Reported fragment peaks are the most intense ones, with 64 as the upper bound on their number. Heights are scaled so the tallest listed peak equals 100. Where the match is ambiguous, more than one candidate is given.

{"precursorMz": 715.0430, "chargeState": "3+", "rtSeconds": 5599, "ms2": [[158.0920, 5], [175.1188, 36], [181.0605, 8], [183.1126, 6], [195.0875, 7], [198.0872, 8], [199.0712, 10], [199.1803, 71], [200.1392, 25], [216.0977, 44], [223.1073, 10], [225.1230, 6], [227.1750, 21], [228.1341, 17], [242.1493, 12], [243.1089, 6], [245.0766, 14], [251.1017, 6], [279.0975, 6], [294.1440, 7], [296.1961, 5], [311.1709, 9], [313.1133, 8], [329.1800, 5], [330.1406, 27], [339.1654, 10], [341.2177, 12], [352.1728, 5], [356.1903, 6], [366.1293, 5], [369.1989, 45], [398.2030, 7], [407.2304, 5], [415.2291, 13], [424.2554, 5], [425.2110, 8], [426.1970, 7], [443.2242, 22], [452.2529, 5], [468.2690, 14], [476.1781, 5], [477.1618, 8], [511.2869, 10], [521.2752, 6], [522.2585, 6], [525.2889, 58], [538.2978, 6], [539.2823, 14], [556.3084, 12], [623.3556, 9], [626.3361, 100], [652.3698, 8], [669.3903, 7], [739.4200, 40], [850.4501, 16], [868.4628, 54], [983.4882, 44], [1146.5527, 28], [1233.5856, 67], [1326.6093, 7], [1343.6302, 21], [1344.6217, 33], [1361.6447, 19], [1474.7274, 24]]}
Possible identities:
1. LLSQNIIQSYDEITGVGHR - very strong, 99%
Formula: C93H151N27O31 | Precursor error: +0.1 ppm | Explained intensity: 87% | Backbone bonds with an ion: 14 of 18 | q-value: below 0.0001 | Species: Priestia megaterium | Residues whose order the peaks leave open: S3-N5, G17-H18
What each peak is: 175.1188 y1 | 369.1989 y3 | 468.2690 y4 | 525.2889 y5 | 626.3361 y6 | 739.4200 y7 | 868.4628 y8 | 983.4882 y9 | 1146.5527 y10 | 1233.5856 y11 | 1361.6447 y12 | 1474.7274 y13 | 227.1750 b2 | 556.3084 b5 | 669.3903 b6 | 158.0920 y1-17 | 352.1728 y3-17 | 850.4501 y8-18 | 1343.6302 y12-18 | 1344.6217 y12-17 | 296.1961 b3-18 | 424.2554 b4-18 | 538.2978 b5-18 | 539.2823 b5-17 | 652.3698 b6-17 | 199.1803 a2 | 195.0875 internal-GH | 198.0872 internal-SQ-18 | 200.1392 internal-NI-28 | 216.0977 internal-SQ | 223.1073 internal-SY-28 | 228.1341 internal-NI | 242.1493 internal-IQ | 243.1089 internal-QN | 245.0766 internal-DE | 251.1017 internal-SY | 279.0975 internal-YD | 311.1709 internal-LSQ-18 | 329.1800 internal-LSQ | 330.1406 internal-SQN | 341.2177 internal-NII | 356.1903 internal-QNI | 366.1293 internal-SYD | 443.2242 internal-LSQN

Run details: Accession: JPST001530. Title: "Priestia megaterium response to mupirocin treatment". Sample from Priestia megaterium NBRC 15308 = ATCC 14581. Sample details: strain: NBRC 15308 (ATCC 14581). For digestion, trypsin was used. The mass spectrometer used for acquisition was Q Exactive.